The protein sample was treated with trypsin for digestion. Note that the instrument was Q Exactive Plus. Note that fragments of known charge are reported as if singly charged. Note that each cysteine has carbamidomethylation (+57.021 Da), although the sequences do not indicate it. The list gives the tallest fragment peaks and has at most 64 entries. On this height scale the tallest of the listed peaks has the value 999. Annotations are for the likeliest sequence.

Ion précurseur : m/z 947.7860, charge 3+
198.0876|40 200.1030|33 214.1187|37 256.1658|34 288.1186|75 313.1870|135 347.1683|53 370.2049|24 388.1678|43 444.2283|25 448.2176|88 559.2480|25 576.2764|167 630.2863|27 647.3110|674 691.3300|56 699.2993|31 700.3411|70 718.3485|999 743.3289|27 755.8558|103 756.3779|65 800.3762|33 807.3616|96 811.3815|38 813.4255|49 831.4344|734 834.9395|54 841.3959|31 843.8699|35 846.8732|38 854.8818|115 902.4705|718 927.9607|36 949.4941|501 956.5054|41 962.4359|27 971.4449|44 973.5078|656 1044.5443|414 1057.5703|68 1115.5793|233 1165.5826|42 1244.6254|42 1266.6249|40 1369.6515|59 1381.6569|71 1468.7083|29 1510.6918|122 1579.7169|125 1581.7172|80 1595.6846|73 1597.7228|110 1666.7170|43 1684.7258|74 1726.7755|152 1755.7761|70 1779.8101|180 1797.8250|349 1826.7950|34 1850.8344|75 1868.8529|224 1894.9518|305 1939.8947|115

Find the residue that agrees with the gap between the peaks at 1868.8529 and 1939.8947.
The residue matching the gap of 71.0418 is alanine (A), residue mass 71.0371.

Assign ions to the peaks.
347.1683: y3, 448.2176: y4, 576.2764: y5, 647.3110: y6, 718.3485: y7, 831.4344: y8, 902.4705: y9, 973.5078: y10, 1044.5443: y11, 1115.5793: y12, 1244.6254: y13, 971.4449: y19 2+, 313.1870: b3, 444.2283: b4, 700.3411: b6, 813.4255: b7, 1165.5826: b10, 1266.6249: b11, 1381.6569: b12, 691.3300: b12 2+, 1510.6918: b13, 755.8558: b13 2+, 1597.7228: b14, 1726.7755: b15, 1797.8250: b16, 1868.8529: b17, 1939.8947: b18, 559.2480: y5-NH3, 630.2863: y6-NH3, 962.4359: y19-H2O 2+, 1579.7169: b14-H2O, 854.8818: b15-H2O 2+, 1779.8101: b16-H2O, 1850.8344: b17-H2O, 200.1030: internal AQ, 214.1187: internal AAA, 256.1658: internal AAI, 288.1186: internal SEA, 388.1678: internal QMQ

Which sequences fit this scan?
LAQMQQLSHQTDESEAAAAIAAQTGDR [0.99]